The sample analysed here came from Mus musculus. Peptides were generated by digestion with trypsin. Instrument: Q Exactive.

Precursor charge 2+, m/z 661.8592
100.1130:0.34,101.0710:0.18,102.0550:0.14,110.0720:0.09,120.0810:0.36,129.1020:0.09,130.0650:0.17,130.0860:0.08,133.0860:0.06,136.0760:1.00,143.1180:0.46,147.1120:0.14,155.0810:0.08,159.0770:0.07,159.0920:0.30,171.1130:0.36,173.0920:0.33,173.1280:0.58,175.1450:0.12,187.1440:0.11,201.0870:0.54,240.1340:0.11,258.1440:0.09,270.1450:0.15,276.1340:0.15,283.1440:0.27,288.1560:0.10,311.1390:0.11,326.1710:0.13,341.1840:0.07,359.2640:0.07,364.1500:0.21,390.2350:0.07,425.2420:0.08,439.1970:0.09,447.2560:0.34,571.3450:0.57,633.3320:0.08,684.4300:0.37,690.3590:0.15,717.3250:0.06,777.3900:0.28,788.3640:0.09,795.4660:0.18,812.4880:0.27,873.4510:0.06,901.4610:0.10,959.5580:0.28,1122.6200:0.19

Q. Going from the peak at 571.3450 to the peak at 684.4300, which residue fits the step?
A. The observed gap, 113.0850, agrees with the residue mass of leucine or isoleucine (L/I), 113.0841.

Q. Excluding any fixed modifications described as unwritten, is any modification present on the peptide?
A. The answer is no.

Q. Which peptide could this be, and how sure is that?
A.
1. AEYFQLPDLVK	very likely

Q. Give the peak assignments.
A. 101.0710 Q immonium, 102.0550 E immonium, 120.0810 F immonium, 129.1020 y1-H2O, 130.0860 y1-NH3, 136.0760 Y immonium, 147.1120 y1, 173.0920 a2, 201.0870 b2, 276.1340 int FQ, 283.1440 int YF-CO, 311.1390 int YF, 326.1710 int LPD, 359.2640 y3, 364.1500 b3, 425.2420 int PDLV, 439.1970 int YFQ, 571.3450 y5, 684.4300 y6, 795.4660 y7-NH3, 812.4880 y7, 959.5580 y8, 1122.6200 y9

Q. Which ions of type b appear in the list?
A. b2 and b3.

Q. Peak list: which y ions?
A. y1, y3, y5, y6, y7, y8 and y9.